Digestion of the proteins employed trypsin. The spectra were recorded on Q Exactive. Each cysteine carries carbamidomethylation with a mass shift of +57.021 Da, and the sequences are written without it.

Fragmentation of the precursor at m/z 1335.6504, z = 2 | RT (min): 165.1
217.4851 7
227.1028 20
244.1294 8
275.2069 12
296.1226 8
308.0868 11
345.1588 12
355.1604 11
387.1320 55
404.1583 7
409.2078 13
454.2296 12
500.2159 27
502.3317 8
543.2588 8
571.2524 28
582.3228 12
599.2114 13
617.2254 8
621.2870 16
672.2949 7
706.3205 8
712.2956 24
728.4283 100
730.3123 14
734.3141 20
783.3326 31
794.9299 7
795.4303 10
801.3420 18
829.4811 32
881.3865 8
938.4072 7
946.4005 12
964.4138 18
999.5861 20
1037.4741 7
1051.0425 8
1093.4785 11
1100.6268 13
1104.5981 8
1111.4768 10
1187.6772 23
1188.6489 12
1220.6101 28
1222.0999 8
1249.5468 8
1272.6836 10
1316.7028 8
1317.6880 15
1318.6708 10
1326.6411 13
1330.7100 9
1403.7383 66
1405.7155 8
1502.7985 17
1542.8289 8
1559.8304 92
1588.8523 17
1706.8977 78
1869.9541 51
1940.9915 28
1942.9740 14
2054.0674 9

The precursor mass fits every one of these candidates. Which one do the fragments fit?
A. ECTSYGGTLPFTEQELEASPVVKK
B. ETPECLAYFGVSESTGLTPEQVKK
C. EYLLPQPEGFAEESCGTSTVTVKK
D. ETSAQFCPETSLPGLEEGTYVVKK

Candidate B.

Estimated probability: 99%
Identified fragments:
- int(PE), 227.1028
- int(GVS), 244.1294
- y2+, 275.2069
- int(CLA), 345.1588
- int(PEQ), 355.1604
- int(PEC), 387.1320
- int(PEQV), 454.2296
- int(PECL), 500.2159
- y4+, 502.3317
- int(PECLA), 571.2524
- int(PEQVK), 582.3228
- b5-H2O+, 599.2114
- b5+, 617.2254
- b6-H2O+, 712.2956
- y6+, 728.4283
- b6+, 730.3123
- int(PECLAY), 734.3141
- b7-H2O+, 783.3326
- b7+, 801.3420
- y7+, 829.4811
- b8-H2O+, 946.4005
- b8+, 964.4138
- y9+, 999.5861
- b9-H2O+, 1093.4785
- y10+, 1100.6268
- b9+, 1111.4768
- y11+, 1187.6772
- y22++, 1220.6101
- b11-H2O+, 1249.5468
- y12+, 1316.7028
- precursor-H2O++, 1326.6411
- y13+, 1403.7383
- y14+, 1502.7985
- y15-NH3+, 1542.8289
- y15+, 1559.8304
- y16+, 1706.8977
- y17+, 1869.9541
- y18+, 1940.9915
- y19+, 2054.0674